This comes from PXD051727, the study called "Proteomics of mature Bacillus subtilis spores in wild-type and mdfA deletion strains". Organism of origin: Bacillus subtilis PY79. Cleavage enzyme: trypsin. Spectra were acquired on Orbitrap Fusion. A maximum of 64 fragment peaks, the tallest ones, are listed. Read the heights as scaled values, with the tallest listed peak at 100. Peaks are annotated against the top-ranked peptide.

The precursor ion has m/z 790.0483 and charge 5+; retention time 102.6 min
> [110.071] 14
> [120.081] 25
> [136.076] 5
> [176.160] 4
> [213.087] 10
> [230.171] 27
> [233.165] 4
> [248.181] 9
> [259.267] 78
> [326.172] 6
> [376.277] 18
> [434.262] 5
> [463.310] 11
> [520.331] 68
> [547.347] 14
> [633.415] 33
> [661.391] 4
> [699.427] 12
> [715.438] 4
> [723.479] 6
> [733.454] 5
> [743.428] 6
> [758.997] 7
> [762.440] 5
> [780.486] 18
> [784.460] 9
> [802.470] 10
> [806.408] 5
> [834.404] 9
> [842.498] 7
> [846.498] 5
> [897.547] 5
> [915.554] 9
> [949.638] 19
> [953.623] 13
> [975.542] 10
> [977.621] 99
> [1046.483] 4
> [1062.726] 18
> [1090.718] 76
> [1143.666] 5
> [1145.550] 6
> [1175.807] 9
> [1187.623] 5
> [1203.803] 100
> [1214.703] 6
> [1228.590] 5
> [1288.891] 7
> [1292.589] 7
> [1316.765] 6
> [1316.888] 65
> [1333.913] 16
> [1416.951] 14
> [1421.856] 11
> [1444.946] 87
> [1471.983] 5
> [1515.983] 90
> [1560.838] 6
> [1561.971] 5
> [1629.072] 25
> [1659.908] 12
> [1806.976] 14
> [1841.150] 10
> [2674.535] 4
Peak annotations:
mz,ion
110.07,imm H
120.08,imm F
213.09,int. PD
230.17,whole tag
326.17,int. LPD
376.28,y1
463.31,y2
520.33,y3
633.42,y4
780.49,y5
1062.73,a6
1090.72,b6
1175.81,a7
1203.80,b7
1288.89,a8
1316.89,b8
1416.95,a9
1444.95,b9
1515.98,b10
1629.07,b11
1841.15,b13
2674.54,b20
Interpretation: [TMT6plex]-VK[TMT6plex]GPHILLQALPDIIEEHPDVM[Oxidation]M[Oxidation]VFIGSK[TMT6plex]
Probability: 99%
Chemical formula: C172[13C]12H300N39[15N]3O48S2 | Calculated mass: 3945.2080 Da | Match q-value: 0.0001 | Protein match: Spore coat protein SA (cotSA, P46915) | Protein positions: 203-231